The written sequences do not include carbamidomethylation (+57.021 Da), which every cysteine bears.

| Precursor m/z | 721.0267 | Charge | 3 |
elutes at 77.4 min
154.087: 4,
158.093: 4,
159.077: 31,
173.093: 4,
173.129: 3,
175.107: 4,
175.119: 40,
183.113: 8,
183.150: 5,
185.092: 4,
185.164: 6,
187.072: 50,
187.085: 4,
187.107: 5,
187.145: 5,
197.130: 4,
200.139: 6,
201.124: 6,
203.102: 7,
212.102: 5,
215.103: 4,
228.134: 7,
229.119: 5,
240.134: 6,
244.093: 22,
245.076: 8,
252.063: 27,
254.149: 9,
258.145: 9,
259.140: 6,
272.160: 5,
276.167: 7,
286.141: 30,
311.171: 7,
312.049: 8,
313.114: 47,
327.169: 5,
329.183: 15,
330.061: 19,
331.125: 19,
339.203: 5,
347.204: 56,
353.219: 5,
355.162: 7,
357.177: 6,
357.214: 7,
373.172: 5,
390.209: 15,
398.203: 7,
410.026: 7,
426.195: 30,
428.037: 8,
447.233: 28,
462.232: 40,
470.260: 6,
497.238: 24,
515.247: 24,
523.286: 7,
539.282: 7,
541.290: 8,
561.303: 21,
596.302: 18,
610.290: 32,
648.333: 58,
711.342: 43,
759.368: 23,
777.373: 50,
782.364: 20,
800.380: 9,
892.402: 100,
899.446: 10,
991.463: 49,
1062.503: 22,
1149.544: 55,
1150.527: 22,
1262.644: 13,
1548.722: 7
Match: DAGSIAVGEVISAVDESVDATR
Confidence: 0.99
Explained intensity: 73% | Bond coverage: 17 of 21 | Order not shown by the fragments: D1-A2, I5-A6, V7-E9
Annotation: 158.093: y1-NH3+ | 159.077: a2+ | 173.093: internal AT | 173.129: internal SI-CO | 175.119: y1+ | 183.113: internal SI-H2O | 187.072: b2+ | 187.107: internal SV | 201.124: internal SI | 215.103: internal VD | 228.134: internal AVG | 229.119: internal EV | 240.134: internal GSI-H2O | 244.093: b3+ | 245.076: internal DE | 254.149: internal SIA-H2O | 258.145: internal GSI | 259.140: y2-NH3+ | 272.160: internal SIA | 276.167: y2+ | 286.141: internal VGE | 313.114: b4-H2O+ | 329.183: internal AGSI | 331.125: b4+ | 347.204: y3+ | 357.177: internal AVGE | 373.172: internal SAVD | 426.195: b5-H2O+ | 462.232: y4+ | 497.238: b6-H2O+ | 515.247: b6+ | 561.303: y5+ | 596.302: b7-H2O+ | 648.333: y6+ | 759.368: y7-H2O+ | 777.373: y7+ | 782.364: b9-H2O+ | 800.380: b9+ | 892.402: y8+ | 899.446: b10+ | 991.463: y9+ | 1062.503: y10+ | 1149.544: y11+

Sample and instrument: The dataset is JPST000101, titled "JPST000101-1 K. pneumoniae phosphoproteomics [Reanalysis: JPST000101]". Source organism: Klebsiella pneumoniae. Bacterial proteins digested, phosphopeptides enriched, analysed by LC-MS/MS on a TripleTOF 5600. Experimental condition: extract: phosphopeptide enrichment. Protease used: trypsin. Measurements were performed with TripleTOF 5600 as the instrument.